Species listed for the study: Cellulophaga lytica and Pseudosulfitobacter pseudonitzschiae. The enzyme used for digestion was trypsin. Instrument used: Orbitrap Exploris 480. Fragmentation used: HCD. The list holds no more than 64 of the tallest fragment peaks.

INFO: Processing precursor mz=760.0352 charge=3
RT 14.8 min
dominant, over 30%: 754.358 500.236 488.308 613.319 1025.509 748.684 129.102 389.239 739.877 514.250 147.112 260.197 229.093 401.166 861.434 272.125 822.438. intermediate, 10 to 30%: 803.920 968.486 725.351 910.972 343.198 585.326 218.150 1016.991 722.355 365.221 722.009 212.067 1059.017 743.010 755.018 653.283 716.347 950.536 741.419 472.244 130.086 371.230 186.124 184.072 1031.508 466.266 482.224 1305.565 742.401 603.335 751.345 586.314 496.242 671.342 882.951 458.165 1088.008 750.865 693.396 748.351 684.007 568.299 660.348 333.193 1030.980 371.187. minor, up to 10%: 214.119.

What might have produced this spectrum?
NNNDVDKHNNYKENITFAK (99%)

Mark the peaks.
y1-H2O at 129.102 | y1-NH3 at 130.086 | y1 at 147.112 | b2-NH3 at 212.067 | y2 at 218.150 | b2 at 229.093 | internal VDK at 343.198 | y3 at 365.221 | b4 at 458.165 | y4 at 466.266 | y11 2+ at 671.342 | y17 3+ at 684.007 | y6 at 693.396 | y12 2+ at 739.877 | parent-NH3 3+ at 754.358 | y13 2+ at 803.920 | y7 at 822.438 | y14 2+ at 861.434 | y15 2+ at 910.972 | y8 at 950.536 | y16 2+ at 968.486 | y17-NH3 2+ at 1016.991 | y17 2+ at 1025.509 | b17 2+ at 1030.980